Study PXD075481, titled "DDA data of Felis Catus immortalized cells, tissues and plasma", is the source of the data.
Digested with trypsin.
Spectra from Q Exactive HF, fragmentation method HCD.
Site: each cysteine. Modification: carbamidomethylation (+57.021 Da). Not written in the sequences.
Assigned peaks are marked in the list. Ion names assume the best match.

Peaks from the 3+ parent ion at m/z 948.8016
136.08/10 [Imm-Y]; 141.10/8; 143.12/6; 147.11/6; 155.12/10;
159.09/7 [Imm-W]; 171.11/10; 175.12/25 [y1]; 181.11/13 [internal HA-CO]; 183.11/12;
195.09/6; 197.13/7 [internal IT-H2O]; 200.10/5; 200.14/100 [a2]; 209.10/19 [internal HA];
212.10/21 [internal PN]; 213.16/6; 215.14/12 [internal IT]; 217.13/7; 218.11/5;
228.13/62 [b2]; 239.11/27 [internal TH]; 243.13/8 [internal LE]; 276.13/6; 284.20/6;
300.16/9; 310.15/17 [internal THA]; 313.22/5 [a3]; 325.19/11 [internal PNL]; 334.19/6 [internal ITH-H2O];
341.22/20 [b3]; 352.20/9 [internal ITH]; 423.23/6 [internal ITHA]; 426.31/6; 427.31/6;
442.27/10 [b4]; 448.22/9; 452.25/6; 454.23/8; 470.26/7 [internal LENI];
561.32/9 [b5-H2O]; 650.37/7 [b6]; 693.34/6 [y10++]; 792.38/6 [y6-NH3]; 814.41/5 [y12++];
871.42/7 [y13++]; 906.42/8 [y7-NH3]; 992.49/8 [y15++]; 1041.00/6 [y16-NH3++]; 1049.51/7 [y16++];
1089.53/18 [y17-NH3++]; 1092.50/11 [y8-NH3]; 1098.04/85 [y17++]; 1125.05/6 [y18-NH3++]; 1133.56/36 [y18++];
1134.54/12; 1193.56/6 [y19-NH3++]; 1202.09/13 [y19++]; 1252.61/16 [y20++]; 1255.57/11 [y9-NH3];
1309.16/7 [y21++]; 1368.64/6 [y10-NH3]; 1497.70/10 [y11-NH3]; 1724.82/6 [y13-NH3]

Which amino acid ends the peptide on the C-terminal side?
Arginine, i.e. R.

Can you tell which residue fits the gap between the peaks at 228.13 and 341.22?
The gap amounts to 113.09; the matching residue is leucine or isoleucine (L/I) at residue mass 113.08.

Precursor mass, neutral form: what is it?
2843.383 Da, i.e. (m/z − 1.00728) × 3.

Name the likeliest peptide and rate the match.
NIITHAPNLENIELYWNSYNNRR - firm, 99%

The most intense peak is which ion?
That peak, m/z 200.14, is a2: the first 2 residues (NI), charge 1+, minus CO.

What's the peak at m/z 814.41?
That's y12++ at m/z 814.41, in other words the last 12 residues (IELYWNSYNNRR), charge 2+.

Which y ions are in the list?
y1, y10, y12, y13, y15, y16, y17, y18, y19, y20 and y21.

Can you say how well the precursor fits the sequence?
-9.6 ppm, based on a calculated m/z of 948.8107.